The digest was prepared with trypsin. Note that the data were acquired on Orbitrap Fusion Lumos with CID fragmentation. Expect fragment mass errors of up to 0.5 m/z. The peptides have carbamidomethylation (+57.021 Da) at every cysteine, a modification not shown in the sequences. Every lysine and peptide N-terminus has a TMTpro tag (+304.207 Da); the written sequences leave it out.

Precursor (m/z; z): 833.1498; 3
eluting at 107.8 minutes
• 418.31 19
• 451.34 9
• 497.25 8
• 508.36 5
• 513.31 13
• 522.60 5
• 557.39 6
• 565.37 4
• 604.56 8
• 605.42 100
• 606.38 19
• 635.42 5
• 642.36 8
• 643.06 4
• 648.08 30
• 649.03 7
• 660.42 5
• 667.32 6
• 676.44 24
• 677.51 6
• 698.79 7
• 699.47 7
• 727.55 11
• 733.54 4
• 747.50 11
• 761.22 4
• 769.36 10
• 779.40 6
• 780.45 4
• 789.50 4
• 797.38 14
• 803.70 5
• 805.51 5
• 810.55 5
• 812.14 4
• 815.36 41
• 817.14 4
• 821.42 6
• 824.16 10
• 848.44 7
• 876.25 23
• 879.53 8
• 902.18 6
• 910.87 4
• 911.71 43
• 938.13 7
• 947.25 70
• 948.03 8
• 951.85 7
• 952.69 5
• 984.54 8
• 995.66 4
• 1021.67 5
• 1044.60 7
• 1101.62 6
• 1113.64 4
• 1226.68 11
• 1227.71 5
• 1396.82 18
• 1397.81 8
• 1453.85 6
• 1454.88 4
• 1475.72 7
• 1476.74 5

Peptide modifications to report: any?
No reportable modification.

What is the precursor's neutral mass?
2496.428 Da; that is (m/z − 1.00728) times 3.

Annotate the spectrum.
451.34 [y1 +K] | 508.36 [y2 +G] | 605.42 [y3 +P] | 676.44 [y4 +A] | 747.50 [y5 +A] | 1044.60 [y8 +PEA] | 1101.62 [y9 +G] | 418.31 [b1 +L] | 1113.64 [b9] | 1226.68 [b10 +L] | 642.36 [b11^2 +G] | 1396.82 [b12 +L] | 1453.85 [b13 +G] | 727.55 [b13^2] | 876.25 [b16^2 +PEA] | 911.71 [b17^2 +A] | 947.25 [b18^2 +A] | 995.66 [b19^2 +P] | 497.25 [b2-18] | 938.13 [b18-18^2] | 606.38 [y3+i] | 677.51 [y4+i] | 1227.71 [b10+i] | 1397.81 [b12+i] | 1454.88 [b13+i]

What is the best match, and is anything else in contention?
  LPGEGNAGLLGLGPEAAAPGK, probability 99%

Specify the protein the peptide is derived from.
Bromodomain-containing protein 2 (Brd2, Q6MGA9), residues 10 to 30.

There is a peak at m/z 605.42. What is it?
m/z 605.42 is due to y3, that is, the last 3 residues (PGK), charge 1+.